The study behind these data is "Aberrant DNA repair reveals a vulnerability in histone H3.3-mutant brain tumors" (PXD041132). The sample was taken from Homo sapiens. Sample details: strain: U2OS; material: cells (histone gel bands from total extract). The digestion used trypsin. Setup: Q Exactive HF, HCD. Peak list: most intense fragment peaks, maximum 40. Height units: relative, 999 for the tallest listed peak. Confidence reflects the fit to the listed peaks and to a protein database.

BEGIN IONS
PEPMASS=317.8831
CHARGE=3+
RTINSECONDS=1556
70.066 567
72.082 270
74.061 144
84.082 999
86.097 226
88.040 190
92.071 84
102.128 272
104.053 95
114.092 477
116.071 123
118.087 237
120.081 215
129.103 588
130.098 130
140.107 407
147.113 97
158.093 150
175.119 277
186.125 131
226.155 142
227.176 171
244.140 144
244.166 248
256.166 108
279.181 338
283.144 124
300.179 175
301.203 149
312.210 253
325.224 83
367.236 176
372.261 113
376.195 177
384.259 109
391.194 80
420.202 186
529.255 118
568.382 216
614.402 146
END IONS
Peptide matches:
* K(prop)AKPVKPK - 0.85
* something else - 0.15
Modified residues: propionylation on K1 | Theoretical neutral mass: 950.6277 Da | Precursor error: -0.2 ppm | Matched intensity: 46% | Backbone bonds with an ion: 5 of 7 | Protein's organism: Homo sapiens | Neutral mass: 950.627 Da
Peak labels:
y1 147.113
y1^2 74.061
y2 244.166
y3 372.261
y5 568.382
b2 256.166
b3 384.259
y1-H2O 129.103
y2-H2O 226.155
b3-NH3 367.236
prec-NH3^3 312.210
int(KPV) 325.224
immonium P 70.066
immonium V 72.082
immonium K-NH3 84.082